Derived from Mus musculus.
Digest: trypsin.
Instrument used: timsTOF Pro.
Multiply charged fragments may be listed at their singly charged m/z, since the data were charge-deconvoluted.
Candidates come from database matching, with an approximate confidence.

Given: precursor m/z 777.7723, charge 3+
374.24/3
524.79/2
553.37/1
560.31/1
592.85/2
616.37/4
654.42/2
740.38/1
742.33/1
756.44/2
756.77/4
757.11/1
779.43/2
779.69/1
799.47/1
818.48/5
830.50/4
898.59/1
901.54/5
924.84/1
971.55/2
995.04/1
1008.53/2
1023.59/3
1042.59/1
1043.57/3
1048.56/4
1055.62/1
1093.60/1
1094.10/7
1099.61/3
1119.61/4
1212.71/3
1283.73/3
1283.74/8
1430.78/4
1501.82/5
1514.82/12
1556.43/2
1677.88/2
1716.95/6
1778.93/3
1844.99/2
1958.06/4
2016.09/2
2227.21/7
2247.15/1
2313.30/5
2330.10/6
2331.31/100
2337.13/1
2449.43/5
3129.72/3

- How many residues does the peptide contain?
  21 residues.

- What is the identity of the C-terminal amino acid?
  That is lysine (K).

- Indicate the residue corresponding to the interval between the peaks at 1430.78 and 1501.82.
  Subtraction gives 71.04, which matches the residue mass of alanine (A) (71.04).

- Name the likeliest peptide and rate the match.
  1. KLTPITYPQGLAM(ox)AK(hib)EIGAVK - 90%

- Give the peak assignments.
    2331.31 p
  1514.82 y14
  1501.82 b14
  901.54 y8
  1430.78 b13
  1958.06 b17
  1048.56 y9
  830.50 y7
  616.37 y6
  1119.61 y10
  374.24 y4
  1099.61 b10
  1778.93 y16
  1043.57 b19^2
  1212.71 b11
  1283.73 b12
  654.42 b6
  1844.99 b16
  756.44 p-64^3
  524.79 y9^2
  1677.88 y15
  799.47 b7-18
  1042.59 b9
  560.31 y10^2
  995.04 y18^2
  1093.60 y20-17^2
  553.37 b5

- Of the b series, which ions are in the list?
  b5, b6, b9, b10, b11, b12, b13, b14, b16, b17 and b19.